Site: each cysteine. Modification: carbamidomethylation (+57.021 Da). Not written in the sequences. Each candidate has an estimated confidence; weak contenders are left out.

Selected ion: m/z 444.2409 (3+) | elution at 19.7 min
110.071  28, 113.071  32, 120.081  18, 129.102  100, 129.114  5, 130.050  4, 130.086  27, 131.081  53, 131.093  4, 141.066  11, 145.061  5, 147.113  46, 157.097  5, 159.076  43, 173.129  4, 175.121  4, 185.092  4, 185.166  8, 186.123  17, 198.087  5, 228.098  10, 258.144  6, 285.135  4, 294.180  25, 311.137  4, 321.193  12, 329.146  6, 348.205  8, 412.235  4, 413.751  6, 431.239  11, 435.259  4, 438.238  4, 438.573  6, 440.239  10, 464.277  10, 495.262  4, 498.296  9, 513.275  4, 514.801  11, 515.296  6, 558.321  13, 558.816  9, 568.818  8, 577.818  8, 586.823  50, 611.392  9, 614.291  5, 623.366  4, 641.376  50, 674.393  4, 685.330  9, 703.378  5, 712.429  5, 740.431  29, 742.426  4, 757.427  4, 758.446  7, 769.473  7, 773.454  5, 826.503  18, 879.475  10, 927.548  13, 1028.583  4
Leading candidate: GTGSTTGKPLHFK, almost certain, 99%
Elemental formula: C59H95N17O18
Matched intensity: 71%
Cleavages seen: 10 of 12
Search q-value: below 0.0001
From protein: Peptidyl-prolyl cis-trans isomerase D (Ppid, Q9CR16)
Residues: 57-69
Protein's organism: Mus musculus
Order not shown by the fragments: G1-T2, P9-L10
Peak identities: imm H (110.071), imm F (120.081), y1-H2O (129.102), y1-NH3 (130.086), a2 (131.081), b2-H2O (141.066), int GS (145.061), y1 (147.113), b2 (159.076), int GK (186.123), b3-H2O (198.087), int HF (285.135), y2 (294.180), y5++ (321.193), int PLH (348.205), y7++ (413.751), y3 (431.239), precursor-H2O+++ (438.238), precursor-NH3+++ (438.573), y8++ (464.277), y9++ (514.801), y10++ (558.321), y11-H2O++ (577.818), y11++ (586.823), y5 (641.376), y6 (769.473), y7 (826.503), y8 (927.548), y9 (1028.583)

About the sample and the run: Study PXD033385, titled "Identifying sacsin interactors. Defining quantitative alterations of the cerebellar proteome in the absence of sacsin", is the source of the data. Species listed for the study: Homo sapiens and Mus musculus. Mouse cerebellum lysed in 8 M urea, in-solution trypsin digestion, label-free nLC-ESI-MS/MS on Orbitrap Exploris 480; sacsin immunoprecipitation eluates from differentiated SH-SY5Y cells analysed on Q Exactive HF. Sample details: strain: C57BL/6; material: cerebellum; genotype: Sacs knockout; extract: whole tissue lysate (8 M urea); method: Orbitrap Exploris 480. The protein sample was treated with trypsin for digestion. Peptide fragmentation: HCD.